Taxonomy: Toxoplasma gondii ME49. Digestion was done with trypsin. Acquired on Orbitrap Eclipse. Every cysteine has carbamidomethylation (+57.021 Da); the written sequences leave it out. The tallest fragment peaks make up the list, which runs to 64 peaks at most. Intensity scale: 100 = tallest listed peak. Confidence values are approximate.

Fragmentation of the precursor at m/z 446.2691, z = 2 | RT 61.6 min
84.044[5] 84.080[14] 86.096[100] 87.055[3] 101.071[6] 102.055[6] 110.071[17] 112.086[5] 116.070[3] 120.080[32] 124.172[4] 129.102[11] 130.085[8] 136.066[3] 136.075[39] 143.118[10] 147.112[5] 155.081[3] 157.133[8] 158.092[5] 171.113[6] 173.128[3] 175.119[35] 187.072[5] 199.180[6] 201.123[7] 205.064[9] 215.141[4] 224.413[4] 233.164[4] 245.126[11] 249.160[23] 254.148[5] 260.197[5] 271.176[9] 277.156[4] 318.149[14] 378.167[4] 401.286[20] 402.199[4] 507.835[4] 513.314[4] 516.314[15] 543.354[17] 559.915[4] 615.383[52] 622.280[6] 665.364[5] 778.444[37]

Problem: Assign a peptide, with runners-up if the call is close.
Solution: IYVDIIR
Estimated confidence: near certain

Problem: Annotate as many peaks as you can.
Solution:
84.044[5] [unassigned] 84.080[14] [unassigned] 86.096[100] [imm(L/I)] 87.055[3] [unassigned] 101.071[6] [unassigned] 102.055[6] [unassigned] 110.071[17] [unassigned] 112.086[5] [imm(R-NH3)] 116.070[3] [unassigned] 120.080[32] [unassigned] 124.172[4] [unassigned] 129.102[11] [unassigned] 130.085[8] [unassigned] 136.066[3] [unassigned] 136.075[39] [imm(Y)] 143.118[10] [unassigned] 147.112[5] [unassigned] 155.081[3] [unassigned] 157.133[8] [unassigned] 158.092[5] [y1-NH3+] 171.113[6] [unassigned] 173.128[3] [unassigned] 175.119[35] [y1+] 187.072[5] [unassigned] 199.180[6] [unassigned] 201.123[7] [unassigned] 205.064[9] [unassigned] 215.141[4] [unassigned] 224.413[4] [unassigned] 233.164[4] [unassigned] 245.126[11] [unassigned] 249.160[23] [a2+] 254.148[5] [unassigned] 260.197[5] [unassigned] 271.176[9] [y2-NH3+] 277.156[4] [b2+] 318.149[14] [unassigned] 378.167[4] [internal YVD] 401.286[20] [y3+] 402.199[4] [unassigned] 507.835[4] [unassigned] 513.314[4] [unassigned] 516.314[15] [y4+] 543.354[17] [unassigned] 559.915[4] [unassigned] 615.383[52] [y5+] 622.280[6] [unassigned] 665.364[5] [unassigned] 778.444[37] [y6+]

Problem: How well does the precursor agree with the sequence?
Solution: Calculation gives m/z 446.2686, hence an error of +1.2 ppm.

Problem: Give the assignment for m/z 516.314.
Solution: The ion at m/z 516.314 is y4+, corresponding to the last 4 residues (DIIR), charge 1+.

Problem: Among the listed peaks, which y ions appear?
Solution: y1, y3, y4, y5 and y6.

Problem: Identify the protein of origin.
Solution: Histone lysine methyltransferase, SET, putative (TGME49_292170, S8F0I2), residues 742 to 748.